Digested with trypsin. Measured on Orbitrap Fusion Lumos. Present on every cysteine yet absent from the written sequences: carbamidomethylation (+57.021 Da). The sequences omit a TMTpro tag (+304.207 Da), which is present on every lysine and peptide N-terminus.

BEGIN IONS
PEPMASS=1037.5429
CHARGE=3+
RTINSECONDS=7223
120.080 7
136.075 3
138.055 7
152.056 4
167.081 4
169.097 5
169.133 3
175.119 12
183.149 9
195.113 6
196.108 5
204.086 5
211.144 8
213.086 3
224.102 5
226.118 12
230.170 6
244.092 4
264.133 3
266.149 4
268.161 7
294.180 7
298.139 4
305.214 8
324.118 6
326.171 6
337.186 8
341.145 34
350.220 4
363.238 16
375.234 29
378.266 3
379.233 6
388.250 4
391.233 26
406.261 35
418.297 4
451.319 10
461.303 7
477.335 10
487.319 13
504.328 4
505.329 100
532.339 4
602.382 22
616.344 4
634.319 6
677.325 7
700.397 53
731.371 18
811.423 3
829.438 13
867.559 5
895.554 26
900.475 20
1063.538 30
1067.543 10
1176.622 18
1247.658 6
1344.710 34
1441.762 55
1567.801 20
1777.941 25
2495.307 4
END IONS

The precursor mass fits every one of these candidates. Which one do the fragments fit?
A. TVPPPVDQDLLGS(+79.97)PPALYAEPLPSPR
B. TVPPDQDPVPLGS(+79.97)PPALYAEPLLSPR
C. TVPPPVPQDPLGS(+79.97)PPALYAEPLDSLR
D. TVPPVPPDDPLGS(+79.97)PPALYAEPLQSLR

C. The matched b and y ions number 5 for A, 4 for B, 14 for C and 6 for D.

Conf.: 0.99
Interpreted peaks: 136.08 [imm(Y)], 169.10 [internal-PA], 175.12 [y1+], 183.15 [internal-PL-CO], 195.11 [internal-PP], 211.14 [internal-PL], 213.09 [internal-DP], 226.12 [internal-PQ], 244.09 [internal-QD], 266.15 [internal-PPA], 294.18 [internal-VPP], 298.14 [internal-AEP], 305.21 [intact tag], 326.17 [internal-DPL], 341.15 [internal-PQD], 375.23 [y3+], 378.27 [a1+], 379.23 [internal-PPAL], 391.23 [internal-VPPP], 406.26 [b1+], 477.34 [a2+], 487.32 [b2-H2O+], 505.33 [b2+], 602.38 [b3+], 616.34 [internal-PPPVPQ], 634.32 [internal-PPVPQD], 700.40 [y6+], 811.42 [y7-H2O+], 829.44 [y7+], 867.56 [a6+], 895.55 [b6+], 900.48 [y8+], 1063.54 [y9+], 1176.62 [y10+], 1247.66 [y11+], 1344.71 [y12+], 1441.76 [y13+], 1567.80 [y15-H3PO4+], 1777.94 [y17-H3PO4+]